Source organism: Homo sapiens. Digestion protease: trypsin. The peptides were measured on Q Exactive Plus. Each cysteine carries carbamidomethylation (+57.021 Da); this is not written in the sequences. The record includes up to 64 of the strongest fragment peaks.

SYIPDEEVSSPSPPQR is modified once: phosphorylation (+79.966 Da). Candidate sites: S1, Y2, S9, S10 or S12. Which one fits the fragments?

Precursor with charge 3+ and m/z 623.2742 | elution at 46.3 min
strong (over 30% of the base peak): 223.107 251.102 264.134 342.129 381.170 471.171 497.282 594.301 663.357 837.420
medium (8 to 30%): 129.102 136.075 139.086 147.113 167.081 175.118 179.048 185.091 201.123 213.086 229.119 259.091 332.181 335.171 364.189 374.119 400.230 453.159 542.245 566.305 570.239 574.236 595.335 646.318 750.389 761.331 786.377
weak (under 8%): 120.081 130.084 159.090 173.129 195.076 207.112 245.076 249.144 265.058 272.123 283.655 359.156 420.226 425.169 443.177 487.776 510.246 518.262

The peptide is SYIPDEEVSSPS(ph)PPQR; the site is S12. y6++ at 381.170 and y6+ at 761.331 will fit S12 but will not fit S10. On the basis of y6++ at 381.170 and y6+ at 761.331, the site that fits is S12, not S9. b2+ at 251.102, y6++ at 381.170 and y6+ at 761.331 can be explained by S12 but not by Y2.

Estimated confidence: 99%
Peaks accounted for:
m/z 175.12: y1+
m/z 400.23: y3+
m/z 497.28: y4+
m/z 249.14: y4++
m/z 761.33: y6+
m/z 381.17: y6++
m/z 251.10: b2+
m/z 364.19: b3+
m/z 566.31: y5-H3PO4+
m/z 283.66: y5-H3PO4++
m/z 663.36: y6-H3PO4+
m/z 332.18: y6-H3PO4++
m/z 750.39: y7-H3PO4+
m/z 837.42: y8-H3PO4+
m/z 223.11: a2+
m/z 167.08: int. SP-H2O
m/z 185.09: int. SP
m/z 201.12: int. EV-CO
m/z 213.09: int. PD
m/z 229.12: int. EV
m/z 245.08: int. DE
m/z 259.09: int. EE
m/z 265.06: int. PS(ph)
m/z 272.12: int. SSP
m/z 342.13: int. PDE
m/z 374.12: int. DEE
m/z 471.17: int. PDEE
m/z 570.24: int. PDEEV
m/z 136.08: imm(Y)